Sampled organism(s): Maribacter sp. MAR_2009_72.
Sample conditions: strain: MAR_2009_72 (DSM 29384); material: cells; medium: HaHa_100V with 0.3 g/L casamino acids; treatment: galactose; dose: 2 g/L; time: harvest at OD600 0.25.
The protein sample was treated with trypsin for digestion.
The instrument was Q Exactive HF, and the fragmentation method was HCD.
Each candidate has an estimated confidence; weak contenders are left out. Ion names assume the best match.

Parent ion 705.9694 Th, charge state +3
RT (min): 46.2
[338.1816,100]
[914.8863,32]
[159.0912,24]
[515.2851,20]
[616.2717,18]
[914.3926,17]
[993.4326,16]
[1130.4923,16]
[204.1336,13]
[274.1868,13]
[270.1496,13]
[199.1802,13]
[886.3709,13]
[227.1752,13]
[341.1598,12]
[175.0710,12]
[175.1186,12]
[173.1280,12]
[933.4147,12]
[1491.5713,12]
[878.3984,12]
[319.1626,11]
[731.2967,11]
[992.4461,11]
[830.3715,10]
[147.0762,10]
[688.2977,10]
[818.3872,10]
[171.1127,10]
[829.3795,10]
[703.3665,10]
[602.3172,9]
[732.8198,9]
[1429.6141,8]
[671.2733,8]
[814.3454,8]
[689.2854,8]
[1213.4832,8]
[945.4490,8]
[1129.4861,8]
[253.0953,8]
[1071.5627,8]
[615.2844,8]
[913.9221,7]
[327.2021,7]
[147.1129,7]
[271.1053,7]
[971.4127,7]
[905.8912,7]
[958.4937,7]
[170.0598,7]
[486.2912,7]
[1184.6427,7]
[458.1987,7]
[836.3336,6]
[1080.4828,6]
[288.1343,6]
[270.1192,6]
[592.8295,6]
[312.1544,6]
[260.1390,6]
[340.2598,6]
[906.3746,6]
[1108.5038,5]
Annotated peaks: a2 (147.0762) | int. LG (171.1127) | b2 (175.0710) | y1 (175.1186) | b3-18 (270.1496) | y2 (338.1816) | y4 (616.2717) | y5 (731.2967) | y11^2+ (732.8198) | y12^2+ (814.3454) | y6 (830.3715) | y14^2+ (886.3709) | y15-18^2+ (905.8912) | y15-17^2+ (906.3746) | y15^2+ (914.8863) | b17^2+ (971.4127) | y7 (993.4326) | y8 (1130.4923)
Call: SSLGGSYGNYHYVDYN[+0.9840]YR, probability 0.99
Molecular formula: C95H126N24O32; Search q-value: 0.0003; Order not shown by the fragments: G5-S6, G8-Y10, Y15-N16